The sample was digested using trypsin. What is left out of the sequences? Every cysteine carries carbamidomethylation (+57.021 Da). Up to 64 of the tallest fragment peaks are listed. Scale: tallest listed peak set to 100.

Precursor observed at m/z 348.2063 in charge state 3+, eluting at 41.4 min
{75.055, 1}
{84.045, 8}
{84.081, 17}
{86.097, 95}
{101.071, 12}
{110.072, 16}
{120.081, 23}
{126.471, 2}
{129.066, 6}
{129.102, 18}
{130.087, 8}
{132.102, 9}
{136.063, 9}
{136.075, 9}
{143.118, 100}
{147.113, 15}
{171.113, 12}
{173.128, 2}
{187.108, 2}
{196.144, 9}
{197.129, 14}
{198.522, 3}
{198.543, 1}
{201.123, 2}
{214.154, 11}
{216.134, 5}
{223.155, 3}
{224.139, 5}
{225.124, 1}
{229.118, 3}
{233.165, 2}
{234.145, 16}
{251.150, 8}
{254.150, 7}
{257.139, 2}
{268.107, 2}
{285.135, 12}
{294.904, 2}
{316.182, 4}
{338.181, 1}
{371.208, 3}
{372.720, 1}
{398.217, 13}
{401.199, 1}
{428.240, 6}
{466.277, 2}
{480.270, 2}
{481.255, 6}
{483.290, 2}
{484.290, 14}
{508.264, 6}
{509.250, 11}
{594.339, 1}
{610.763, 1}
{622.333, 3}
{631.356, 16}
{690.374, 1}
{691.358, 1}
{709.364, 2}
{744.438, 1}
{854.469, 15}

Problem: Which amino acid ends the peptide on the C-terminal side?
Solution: It is lysine (K).

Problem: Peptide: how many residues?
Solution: Length: 9 residues.

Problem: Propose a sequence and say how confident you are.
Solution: GLQIFHLSK
How sure: 0.99

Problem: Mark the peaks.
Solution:
| m/z | ion |
|---|---|
| 84.045 | imm(Q-NH3) |
| 84.081 | imm(K-NH3) |
| 86.097 | imm(L/I) |
| 101.071 | imm(Q) |
| 110.072 | imm(H) |
| 120.081 | imm(F) |
| 129.102 | y1-H2O+ |
| 130.087 | y1-NH3+ |
| 143.118 | a2+ |
| 147.113 | y1+ |
| 171.113 | b2+ |
| 173.128 | LS-CO internal |
| 201.123 | LS internal |
| 216.134 | y2-H2O+ |
| 223.155 | HL-CO internal |
| 234.145 | y2+ |
| 251.150 | HL internal |
| 257.139 | FH-CO internal |
| 285.135 | FH internal |
| 316.182 | y5++ |
| 338.181 | HLS internal |
| 372.720 | y6++ |
| 398.217 | IFH internal |
| 428.240 | y7-NH3++ |
| 466.277 | y4-H2O+ |
| 484.290 | y4+ |
| 631.356 | y5+ |
| 744.438 | y6+ |

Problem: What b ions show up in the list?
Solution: b2.

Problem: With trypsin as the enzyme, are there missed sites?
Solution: No, none.

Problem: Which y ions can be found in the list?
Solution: y1, y2, y4, y5 and y6.